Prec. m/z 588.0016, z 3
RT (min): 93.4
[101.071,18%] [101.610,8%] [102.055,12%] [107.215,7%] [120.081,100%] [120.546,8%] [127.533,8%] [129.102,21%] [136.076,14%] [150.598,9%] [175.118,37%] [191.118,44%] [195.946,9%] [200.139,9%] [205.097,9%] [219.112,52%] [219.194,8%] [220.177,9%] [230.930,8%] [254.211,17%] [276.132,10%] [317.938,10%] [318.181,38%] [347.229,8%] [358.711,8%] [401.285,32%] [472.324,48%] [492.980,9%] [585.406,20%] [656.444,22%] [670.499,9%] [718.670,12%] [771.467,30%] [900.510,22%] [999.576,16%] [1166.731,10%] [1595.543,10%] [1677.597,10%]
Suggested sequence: AFVLGFQVEDALALIR
How sure: 99%
Modifications: none; Molecular formula: C83H132N20O22; Precursor mass error: +0.3 ppm; Explained intensity: 70%; Bonds covered: 10 of 15; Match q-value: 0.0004
Fragment ions: 175.118 = y1, 401.285 = y3, 472.324 = y4, 585.406 = y5, 656.444 = y6, 771.467 = y7, 900.510 = y8, 999.576 = y9, 219.112 = b2, 318.181 = b3, 191.118 = a2, 205.097 = int. GF, 276.132 = int. FQ, 101.071 = imm. Q, 102.055 = imm. E, 120.081 = imm. F

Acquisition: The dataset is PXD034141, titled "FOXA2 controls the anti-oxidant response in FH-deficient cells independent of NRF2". Sample: Mus musculus. Sample conditions: strain: Fh1fl/fl cell line; material: cells; genotype: wild type (Fh1 floxed); time: 48 hours culture; extract: RIME immunoprecipitation, on-bead tryptic digest. The protease here was trypsin. The fragmentation method was HCD, and the measurements were made on Q Exactive HF.